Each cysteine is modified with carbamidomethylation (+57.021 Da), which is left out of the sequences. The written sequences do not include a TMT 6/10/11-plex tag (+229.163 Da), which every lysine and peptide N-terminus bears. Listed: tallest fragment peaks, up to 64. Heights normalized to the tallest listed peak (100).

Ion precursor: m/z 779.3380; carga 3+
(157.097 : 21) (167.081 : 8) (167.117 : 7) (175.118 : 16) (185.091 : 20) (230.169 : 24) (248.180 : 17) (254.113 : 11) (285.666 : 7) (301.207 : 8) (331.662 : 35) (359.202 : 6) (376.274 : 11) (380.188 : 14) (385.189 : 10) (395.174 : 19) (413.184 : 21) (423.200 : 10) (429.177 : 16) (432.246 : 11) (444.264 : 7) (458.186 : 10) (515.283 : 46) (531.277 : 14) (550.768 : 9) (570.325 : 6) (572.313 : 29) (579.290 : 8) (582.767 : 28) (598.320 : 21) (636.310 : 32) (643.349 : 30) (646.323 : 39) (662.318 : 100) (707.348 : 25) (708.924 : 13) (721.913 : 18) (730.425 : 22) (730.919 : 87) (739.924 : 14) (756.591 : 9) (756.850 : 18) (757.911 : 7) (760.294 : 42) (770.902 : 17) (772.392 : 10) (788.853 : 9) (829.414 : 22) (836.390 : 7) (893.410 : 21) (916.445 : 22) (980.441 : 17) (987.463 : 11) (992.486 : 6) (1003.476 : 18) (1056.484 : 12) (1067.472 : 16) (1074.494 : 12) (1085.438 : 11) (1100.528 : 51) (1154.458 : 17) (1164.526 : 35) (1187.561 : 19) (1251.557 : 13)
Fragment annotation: 175.118: y1 +R | 423.200: y3 +TM(+15.99) | 579.290: y5 +GV | 636.310: y6 +G | 707.348: y7 +A | 836.390: y8 +E | 893.410: y9 +G | 980.441: y10 +S | 1067.472: y11 +S | 1164.526: y12 +P | 582.767: y12 2+ | 1251.557: y13 +S | 788.853: y16 2+ +PPM | 301.207: b1 +A | 432.246: b2 +M | 760.294: b4 +T(+79.97)M(+15.99) | 1085.438: b7 +PPM | 359.202: y3-CH4SO | 572.313: y6-CH4SO | 643.349: y7-CH4SO | 772.392: y8-CH4SO | 829.414: y9-CH4SO | 916.445: y10-CH4SO | 1003.476: y11-CH4SO | 1100.528: y12-CH4SO | 550.768: y12-CH4SO 2+ | 1187.561: y13-CH4SO | 515.283: b3-H3PO4 | 662.318: b4-H3PO4 | 987.463: b7-H3PO4 | 1074.494: b8-H3PO4 | 1154.458: b8-H2O | 413.184: internal-PPMS | 458.186: internal-PSSGE | 230.169: whole tag
Match: AMT(+79.97)M(+15.99)PPMSPSSGEAGGVTM(+15.99)R
Estimated confidence: fairly confident, 95%
PTMs: phosphorylation on T3, oxidation on M4 and oxidation on M19
Chemical formula: C88[13C]4H156N24[15N]O35PS4
Precursor error: +0.0 ppm
Organism: Danio rerio
Precursor neutral mass: 2334.992 Da

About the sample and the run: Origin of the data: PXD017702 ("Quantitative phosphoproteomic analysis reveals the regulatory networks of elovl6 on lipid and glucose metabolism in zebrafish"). The sample originates from Danio rerio. Recorded for this sample: material: liver; extract: IMAC phosphopeptide enrichment; tmt mix: wild type and elovl6 knockout livers. Enzymatic digestion was performed using trypsin. Tandem mass spectra were obtained on Q Exactive Plus by means of HCD fragmentation.